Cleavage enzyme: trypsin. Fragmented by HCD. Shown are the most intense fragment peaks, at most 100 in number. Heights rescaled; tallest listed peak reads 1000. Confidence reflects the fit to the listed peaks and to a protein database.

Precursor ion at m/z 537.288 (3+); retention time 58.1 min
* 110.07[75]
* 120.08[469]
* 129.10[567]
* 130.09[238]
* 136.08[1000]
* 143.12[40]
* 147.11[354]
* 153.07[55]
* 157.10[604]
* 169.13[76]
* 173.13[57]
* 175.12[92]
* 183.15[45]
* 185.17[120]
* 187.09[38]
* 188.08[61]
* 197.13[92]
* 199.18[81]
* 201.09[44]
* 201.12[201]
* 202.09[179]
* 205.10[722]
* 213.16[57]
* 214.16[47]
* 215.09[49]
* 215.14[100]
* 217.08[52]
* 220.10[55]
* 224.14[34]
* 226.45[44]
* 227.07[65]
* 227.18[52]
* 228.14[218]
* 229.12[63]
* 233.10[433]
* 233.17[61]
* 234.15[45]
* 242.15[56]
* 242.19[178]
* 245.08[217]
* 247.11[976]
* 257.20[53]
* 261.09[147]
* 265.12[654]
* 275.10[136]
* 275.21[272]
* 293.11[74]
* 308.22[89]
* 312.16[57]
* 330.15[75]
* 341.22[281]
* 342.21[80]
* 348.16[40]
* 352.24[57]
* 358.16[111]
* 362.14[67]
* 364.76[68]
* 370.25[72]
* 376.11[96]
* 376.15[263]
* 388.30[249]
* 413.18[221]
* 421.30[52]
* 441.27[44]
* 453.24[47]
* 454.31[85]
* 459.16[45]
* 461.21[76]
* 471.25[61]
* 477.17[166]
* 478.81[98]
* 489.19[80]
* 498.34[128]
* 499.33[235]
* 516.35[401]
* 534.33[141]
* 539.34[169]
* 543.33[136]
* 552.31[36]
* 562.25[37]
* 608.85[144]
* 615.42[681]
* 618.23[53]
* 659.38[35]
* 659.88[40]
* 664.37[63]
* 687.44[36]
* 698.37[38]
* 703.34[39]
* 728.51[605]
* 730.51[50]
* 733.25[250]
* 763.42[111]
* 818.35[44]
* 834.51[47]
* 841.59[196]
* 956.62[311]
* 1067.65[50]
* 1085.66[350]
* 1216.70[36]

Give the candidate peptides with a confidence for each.
EYTMEDILVQLKK (99%)

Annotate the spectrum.
y1-H2O 129.10, y1-NH3 130.09, imm Y 136.08, y1 147.11, LV-CO internal 185.17, IL-CO internal 199.18, DI-CO internal 201.12, TM-CO internal 205.10, LV internal 213.16, QL-CO internal 214.16, TM-H2O internal 215.09, ED-CO internal 217.08, ED-H2O internal 227.07, IL internal 227.18, VQ internal 228.14, DI internal 229.12, TM internal 233.10, QL internal 242.15, LK internal 242.19, ED internal 245.08, y2-H2O 257.20, ME internal 261.09, a2 265.12, b2-H2O 275.10, y2 275.21, b2 293.11, y5^2 308.22, LVQ internal 341.22, EDI internal 358.16, TME internal 362.14, y6^2 364.76, QLK internal 370.25, b3-H2O 376.15, y3 388.30, y7^2 421.30, DILV internal 441.27, ILVQ internal 454.31, EDIL internal 471.25, TMED internal 477.17, y8^2 478.81, y4-H2O 498.34, y4-NH3 499.33, y4 516.35, y9-H2O^2 534.33, y9^2 543.33, y10^2 608.85, y5 615.42, y11^2 659.38, y11^2 M+1 659.88, y6 728.51, y7 841.59, y8 956.62, y9-H2O 1067.65, y9 1085.66, y10 1216.70

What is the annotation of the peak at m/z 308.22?
m/z 308.22 corresponds to y5^2, i.e. the last 5 residues (VQLKK), charge 2+.